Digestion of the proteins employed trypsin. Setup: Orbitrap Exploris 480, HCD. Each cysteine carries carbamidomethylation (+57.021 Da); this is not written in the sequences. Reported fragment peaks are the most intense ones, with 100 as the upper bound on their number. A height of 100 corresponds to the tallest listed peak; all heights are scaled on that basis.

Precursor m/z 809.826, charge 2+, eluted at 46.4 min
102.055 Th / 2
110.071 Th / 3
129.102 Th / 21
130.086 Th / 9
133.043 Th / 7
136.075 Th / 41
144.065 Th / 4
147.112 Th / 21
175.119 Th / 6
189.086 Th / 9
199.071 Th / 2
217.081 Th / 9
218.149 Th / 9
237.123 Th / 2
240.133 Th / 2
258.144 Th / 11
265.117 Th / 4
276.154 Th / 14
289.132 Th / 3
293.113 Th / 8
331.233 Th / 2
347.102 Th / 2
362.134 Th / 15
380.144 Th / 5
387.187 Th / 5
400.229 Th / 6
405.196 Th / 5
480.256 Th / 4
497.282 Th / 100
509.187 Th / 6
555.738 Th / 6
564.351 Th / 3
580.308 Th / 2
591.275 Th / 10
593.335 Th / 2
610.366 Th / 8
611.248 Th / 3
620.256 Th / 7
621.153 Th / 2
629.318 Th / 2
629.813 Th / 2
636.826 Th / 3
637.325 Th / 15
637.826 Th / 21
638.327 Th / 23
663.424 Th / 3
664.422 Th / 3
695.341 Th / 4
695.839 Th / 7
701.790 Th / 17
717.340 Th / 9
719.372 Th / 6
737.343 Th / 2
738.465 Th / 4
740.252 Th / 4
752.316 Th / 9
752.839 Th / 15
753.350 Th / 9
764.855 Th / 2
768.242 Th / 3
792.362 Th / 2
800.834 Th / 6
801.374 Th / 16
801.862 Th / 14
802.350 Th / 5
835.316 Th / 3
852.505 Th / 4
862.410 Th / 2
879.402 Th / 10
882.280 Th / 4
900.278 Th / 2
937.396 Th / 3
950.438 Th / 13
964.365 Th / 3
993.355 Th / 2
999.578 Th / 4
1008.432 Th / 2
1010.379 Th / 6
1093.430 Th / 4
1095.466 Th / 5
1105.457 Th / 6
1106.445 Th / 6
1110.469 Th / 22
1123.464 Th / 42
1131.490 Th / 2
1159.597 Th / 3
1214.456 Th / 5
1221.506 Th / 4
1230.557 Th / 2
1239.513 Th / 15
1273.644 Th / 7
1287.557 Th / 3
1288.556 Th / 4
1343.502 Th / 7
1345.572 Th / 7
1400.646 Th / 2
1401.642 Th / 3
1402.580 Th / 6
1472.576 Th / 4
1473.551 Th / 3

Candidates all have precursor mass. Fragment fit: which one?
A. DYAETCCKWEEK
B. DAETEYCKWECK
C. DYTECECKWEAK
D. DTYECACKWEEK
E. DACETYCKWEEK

Result: D, DTYECACKWEEK. Matches (b and y ions) = 11 for A, 2 for B, 10 for C, 21 for D and 12 for E.

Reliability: confident
Interpreted peaks: 147.11 y1, 276.15 y2, 405.20 y3, 591.28 y4, 719.37 y5, 879.40 y6, 950.44 y7, 1110.47 y8, 555.74 y8++, 1239.51 y9, 620.26 y9++, 1402.58 y10, 701.79 y10++, 752.32 y11++, 217.08 b2, 380.14 b3, 509.19 b4, 740.25 b6, 900.28 b7, 1214.46 b9, 1343.50 b10, 129.10 y1-H2O, 130.09 y1-NH3, 258.14 y2-H2O, 387.19 y3-H2O, 1093.43 y8-NH3, 1221.51 y9-H2O, 611.25 y9-H2O++, 199.07 b2-H2O, 362.13 b3-H2O, 882.28 b7-H2O, 1010.38 b8-H2O, 189.09 a2, 102.06 immonium E, 133.04 immonium C(cam), 136.08 immonium Y
Probable co-eluting peptide: DACGGCFNKIPPQR (2+, m/z 810.37): 175.12 y1, 347.10 b3, 400.23 y3, 497.28 y4, 610.37 y5, 738.47 y6, 768.24 b7, 852.51 y7, 1123.46 b10, 1159.60 y9, 1273.64 y11